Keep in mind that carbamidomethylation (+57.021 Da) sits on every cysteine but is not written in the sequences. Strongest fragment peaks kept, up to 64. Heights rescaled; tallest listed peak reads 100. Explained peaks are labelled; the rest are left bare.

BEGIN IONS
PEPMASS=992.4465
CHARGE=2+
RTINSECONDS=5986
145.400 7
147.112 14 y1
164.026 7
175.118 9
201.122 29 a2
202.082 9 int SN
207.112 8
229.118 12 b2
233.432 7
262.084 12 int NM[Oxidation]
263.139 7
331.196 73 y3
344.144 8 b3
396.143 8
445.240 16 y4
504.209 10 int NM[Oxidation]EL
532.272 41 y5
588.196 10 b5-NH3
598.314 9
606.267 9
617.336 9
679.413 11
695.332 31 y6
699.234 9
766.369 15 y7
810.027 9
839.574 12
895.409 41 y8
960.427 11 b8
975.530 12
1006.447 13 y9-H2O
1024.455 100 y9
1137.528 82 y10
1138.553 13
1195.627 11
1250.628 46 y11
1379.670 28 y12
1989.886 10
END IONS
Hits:
#1 DLDNM[Oxidation]ELIEEAYSNPSK [99%]
Modifications: oxidation on M5; Monoisotopic mass: 1982.8779 Da; Precursor error: +0.3 ppm; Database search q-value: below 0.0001; Stretches of unproven order: D1-L2, N4-M5, P15-S16

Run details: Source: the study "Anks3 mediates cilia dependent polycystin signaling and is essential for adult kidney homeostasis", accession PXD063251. Species: Mus musculus. Experimental condition: strain: Pkd1 flox/flox; Pax8rtTA; TetOCre; material: primary kidney cell culture; extract: anti-Anks3 immunoprecipitate, 75 kDa gel band. The protease here was trypsin. MS used: Q Exactive Plus.